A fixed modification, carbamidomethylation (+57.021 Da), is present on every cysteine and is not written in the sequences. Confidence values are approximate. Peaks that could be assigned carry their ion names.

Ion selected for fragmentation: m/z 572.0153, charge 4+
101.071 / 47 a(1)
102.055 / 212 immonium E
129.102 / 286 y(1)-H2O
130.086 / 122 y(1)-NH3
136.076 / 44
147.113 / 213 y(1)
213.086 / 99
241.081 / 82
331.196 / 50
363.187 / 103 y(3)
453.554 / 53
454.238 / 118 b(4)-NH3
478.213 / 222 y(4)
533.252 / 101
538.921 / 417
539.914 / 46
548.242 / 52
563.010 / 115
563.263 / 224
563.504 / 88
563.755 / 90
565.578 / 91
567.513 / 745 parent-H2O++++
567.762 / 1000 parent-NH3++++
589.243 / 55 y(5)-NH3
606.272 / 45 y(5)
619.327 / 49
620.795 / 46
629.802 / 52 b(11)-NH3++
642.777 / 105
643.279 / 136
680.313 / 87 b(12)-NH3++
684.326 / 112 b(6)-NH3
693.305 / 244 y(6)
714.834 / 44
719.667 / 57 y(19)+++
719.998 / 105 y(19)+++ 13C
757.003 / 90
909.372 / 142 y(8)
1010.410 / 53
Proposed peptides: {"QSVRTEETSKETSESQDSEK": 0.90}
PTMs: none
Formula: C89H149N27O43
Theoretical neutral mass: 2284.0303 Da
Precursor error: +0.8 ppm
Matched intensity: 66%
Bonds covered: 7 of 19
Precursor neutral mass: 2284.032 Da
Stretches of unproven order: S2-T12, S13-E14, S18-E19

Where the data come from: The origin of the sample is Homo sapiens. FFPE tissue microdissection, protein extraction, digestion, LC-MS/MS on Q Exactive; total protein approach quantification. Experimental condition: material: colorectal tissue, microdissected cells (FFPE); clinical group: adenoma. The digestion used trypsin. Acquired with HCD fragmentation.